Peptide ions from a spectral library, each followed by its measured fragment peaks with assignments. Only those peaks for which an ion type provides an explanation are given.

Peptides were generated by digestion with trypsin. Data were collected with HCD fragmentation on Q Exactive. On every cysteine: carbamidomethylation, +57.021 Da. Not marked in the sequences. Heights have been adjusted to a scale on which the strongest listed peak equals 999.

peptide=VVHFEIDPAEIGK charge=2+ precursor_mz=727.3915
102.055 251 immonium E
110.072 572 immonium H
120.081 728 immonium F
129.103 489 y1-H2O
130.087 184 y1-NH3
143.118 282 IG-CO internal
147.113 286 y1
171.113 238 IG internal
204.134 461 y2
317.219 232 y3
336.203 733 b3
612.322 204 b5
614.352 764 y6
628.321 999 y11++
840.431 280 b7
971.508 338 y9
1118.574 450 y10
1137.564 191 b10
Reliability: 99%

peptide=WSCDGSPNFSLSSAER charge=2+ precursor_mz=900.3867
133.043 64 immonium C(cam)
159.092 172 immonium W
175.119 83 y1
274.118 64 b2
276.065 48 CD internal
304.160 38 y2
333.086 38 CDG internal
375.199 47 y3
416.138 74 b3-H2O
420.118 87 SCDG internal
462.231 97 y4
549.176 64 b4
549.263 192 y5
554.275 75 y10++
662.350 92 y6
675.220 91 b6-H2O
693.229 48 b6
749.379 244 y7
763.829 53 y14++
891.385 68 prec-H2O++
896.448 108 y8
1010.493 55 y9
1090.523 40 y10-NH3
1107.544 999 y10
1194.577 113 y11
1251.597 201 y12
1366.624 140 y13
1526.656 72 y14
1613.687 63 y15
Reliability: 99%

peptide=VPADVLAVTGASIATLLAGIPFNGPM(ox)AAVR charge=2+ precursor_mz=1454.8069
284.124 82 PAD internal
383.192 162 b4
482.263 86 b5
496.277 142 PADVL internal
567.311 224 PADVLA internal
595.345 100 b6
666.382 412 b7
717.371 214 y7
765.450 217 b8
848.487 98 b9-H2O
994.556 143 b11
1011.537 283 y10-CH4SO
1063.579 96 b12-H2O
1075.535 999 y10
1176.661 112 b13-H2O
1181.644 108 y12-CH4SO
1245.641 334 y12
1246.640 340 y12 isotope
1316.678 231 y13
1317.677 245 y13 isotope
1366.763 80 b15
1429.763 185 y14
1430.760 232 y14 isotope
1643.897 95 y16
1644.892 143 y16 isotope
1714.934 165 y17
1715.931 261 y17 isotope
1915.061 80 y19
1916.048 144 y19 isotope
2144.148 117 y22
2145.149 244 y22 isotope
Reliability: 99%